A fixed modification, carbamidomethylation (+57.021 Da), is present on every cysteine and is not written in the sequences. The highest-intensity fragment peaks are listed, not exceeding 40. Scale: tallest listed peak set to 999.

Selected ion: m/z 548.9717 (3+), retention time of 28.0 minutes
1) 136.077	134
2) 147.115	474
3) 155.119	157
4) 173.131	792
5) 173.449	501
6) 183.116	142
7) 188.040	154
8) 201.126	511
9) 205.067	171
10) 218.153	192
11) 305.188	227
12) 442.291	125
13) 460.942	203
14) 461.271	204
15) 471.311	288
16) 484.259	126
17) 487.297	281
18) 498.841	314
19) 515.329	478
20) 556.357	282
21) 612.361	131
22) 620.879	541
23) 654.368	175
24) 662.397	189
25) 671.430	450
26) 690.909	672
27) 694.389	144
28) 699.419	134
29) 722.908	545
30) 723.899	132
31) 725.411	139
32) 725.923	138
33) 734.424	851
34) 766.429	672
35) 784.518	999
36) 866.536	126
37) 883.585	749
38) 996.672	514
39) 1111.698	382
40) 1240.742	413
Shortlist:
  LSGM(ox)EDLVLRPLSAK - 99%
Elemental formula: C71H125N19O23S; Monoisotopic mass: 1643.8916 Da; Precursor error: +1.0 ppm; Bonds covered: 13 of 14; From protein: Thiamine biosynthesis protein (HMPREF0397_0208, D5RAH3); Protein's organism: Fusobacterium nucleatum; Stretches of unproven order: P11-L12
Peak identities: 147.115 -> y1; 173.131 -> a2; 183.116 -> b2-H2O; 201.126 -> b2; 205.067 -> int. GM(ox); 218.153 -> y2; 305.188 -> y3; 442.291 -> y8++; 498.841 -> y9++; 515.329 -> y5; 556.357 -> y10++; 612.361 -> y11-NH3++; 620.879 -> y11++; 662.397 -> y12-CH4SO++; 671.430 -> y6; 690.909 -> y13-CH4SO++; 694.389 -> y12++; 722.908 -> y13++; 734.424 -> y14-CH4SO++; 766.429 -> y14++; 784.518 -> y7; 883.585 -> y8; 996.672 -> y9; 1111.698 -> y10; 1240.742 -> y11

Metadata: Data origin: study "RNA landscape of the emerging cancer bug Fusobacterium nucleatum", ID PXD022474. Biological source: Fusobacterium nucleatum subsp. nucleatum ATCC 23726. Recorded for this sample: strain: ATCC 23726. The sample was digested using trypsin. Spectra from Orbitrap Fusion, fragmentation method HCD.